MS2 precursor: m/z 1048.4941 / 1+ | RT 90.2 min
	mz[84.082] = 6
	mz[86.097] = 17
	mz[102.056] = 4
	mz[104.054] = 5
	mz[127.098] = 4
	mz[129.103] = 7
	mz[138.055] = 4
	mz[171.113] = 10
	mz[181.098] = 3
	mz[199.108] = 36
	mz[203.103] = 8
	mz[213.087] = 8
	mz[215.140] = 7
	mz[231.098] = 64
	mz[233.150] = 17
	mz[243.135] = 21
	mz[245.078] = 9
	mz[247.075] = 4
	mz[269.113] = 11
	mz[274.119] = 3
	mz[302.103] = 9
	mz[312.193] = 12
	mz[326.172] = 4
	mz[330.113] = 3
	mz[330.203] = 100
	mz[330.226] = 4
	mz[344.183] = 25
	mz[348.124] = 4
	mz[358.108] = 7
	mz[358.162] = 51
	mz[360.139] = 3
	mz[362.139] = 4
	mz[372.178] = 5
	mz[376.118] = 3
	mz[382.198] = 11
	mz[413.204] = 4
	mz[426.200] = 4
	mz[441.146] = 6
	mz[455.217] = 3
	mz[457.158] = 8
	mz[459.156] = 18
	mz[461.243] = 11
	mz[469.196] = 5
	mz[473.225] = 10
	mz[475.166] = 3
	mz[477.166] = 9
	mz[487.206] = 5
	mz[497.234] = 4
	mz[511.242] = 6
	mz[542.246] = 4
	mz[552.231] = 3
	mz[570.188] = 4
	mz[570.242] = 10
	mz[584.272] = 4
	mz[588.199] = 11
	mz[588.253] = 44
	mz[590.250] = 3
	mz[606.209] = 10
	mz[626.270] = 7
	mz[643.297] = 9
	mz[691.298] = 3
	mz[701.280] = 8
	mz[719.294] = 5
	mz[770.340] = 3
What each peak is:
m/z 330.203: y3
m/z 231.098: b2
m/z 358.162: int(IED)
m/z 588.253: b5
m/z 199.108: int(PT)
m/z 344.183: b3
m/z 243.135: int(EI)
m/z 86.097: L/I immonium
m/z 233.150: y2
m/z 312.193: y3-H2O
m/z 461.243: y4
m/z 570.242: b5-H2O
m/z 171.113: int(PT-CO)
m/z 473.225: b4
m/z 245.078: int(ED)
m/z 701.280: b6-H2O
m/z 203.103: a2
m/z 358.108: int(EDM-H2O)
m/z 215.140: y2-H2O
m/z 372.178: int(EIE)
m/z 487.206: int(EIED)
m/z 719.294: b6
m/z 104.054: M immonium
m/z 102.056: E immonium
m/z 247.075: int(DM)
m/z 376.118: int(EDM)
m/z 181.098: int(PT-H2O)
m/z 455.217: b4-H2O
m/z 691.298: a6
Likeliest peptide: TEIEDMPTL (almost certain, 99%)
Taxon: Homo sapiens
Observed mass: 1047.487 Da
Order taken from the database: T1-E2, T8-L9

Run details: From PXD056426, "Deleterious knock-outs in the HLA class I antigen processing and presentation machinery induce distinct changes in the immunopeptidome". The analysed material came from Homo sapiens. The sample: strain: HAP1; material: cultured cells; extract: HLA class I immunopeptides (W6/32 immunoprecipitation). Data were acquired on peptides that had not been treated with a protease. The instrument in this experiment was Q Exactive HF; ions were fragmented by HCD.